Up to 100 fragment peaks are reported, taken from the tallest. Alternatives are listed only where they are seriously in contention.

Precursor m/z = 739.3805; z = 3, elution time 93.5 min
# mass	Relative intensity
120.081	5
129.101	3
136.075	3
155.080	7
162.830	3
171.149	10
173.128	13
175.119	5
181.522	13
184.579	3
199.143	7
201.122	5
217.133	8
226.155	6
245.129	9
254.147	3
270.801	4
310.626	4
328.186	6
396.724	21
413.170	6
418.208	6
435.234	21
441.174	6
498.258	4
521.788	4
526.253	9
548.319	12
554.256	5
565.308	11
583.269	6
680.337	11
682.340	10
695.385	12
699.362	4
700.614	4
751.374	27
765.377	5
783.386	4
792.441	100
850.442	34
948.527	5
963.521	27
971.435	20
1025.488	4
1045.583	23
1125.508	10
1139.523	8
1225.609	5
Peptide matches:
  TVPADELGVSSDPGVPFIPYR [0.90]
Elemental formula: C101H154N24O32
Matched intensity: 52%
Bond coverage: 9 of 20
Protein: Uncharacterized protein (TGME49_312420, S8EY22)
Neutral mass: 2215.120 Da
Residues whose order the peaks leave open: T1-V2, P3-G8, V9-D12, G14-V15, P19-Y20
Peak assignments: imm F = 120.081 | imm Y = 136.075 | int PG = 155.080 | a2 = 173.128 | y1 = 175.119 | b2 = 201.122 | int PF-CO = 217.133 | int PF = 245.129 | int PGV = 254.147 | y6²⁺ = 396.724 | y3-NH3 = 418.208 | y3 = 435.234 | int PADEL = 526.253 | y4 = 548.319 | int PADELG = 583.269 | y5 = 695.385 | b8-H2O = 765.377 | b8 = 783.386 | y6 = 792.441 | y8 = 948.527 | y9 = 1045.583
Apparently also in the isolation window: VVELEEPDNNILVADTAAFR, charge 3, m/z 739.05; its peaks: b2 = 199.143 | b3 = 328.186 | y5 = 565.308 | y6 = 680.337 | y7 = 751.374 | y8 = 850.442 | y9 = 963.521 | b10 = 1139.523

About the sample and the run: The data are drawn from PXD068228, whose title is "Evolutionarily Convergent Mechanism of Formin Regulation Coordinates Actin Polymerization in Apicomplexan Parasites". The sample material stems from Toxoplasma gondii ME49. Experimental condition: strain: ME49; extract: in-gel tryptic digest. Peptides were generated by digestion with trypsin. What were the spectra measured on? Orbitrap Eclipse.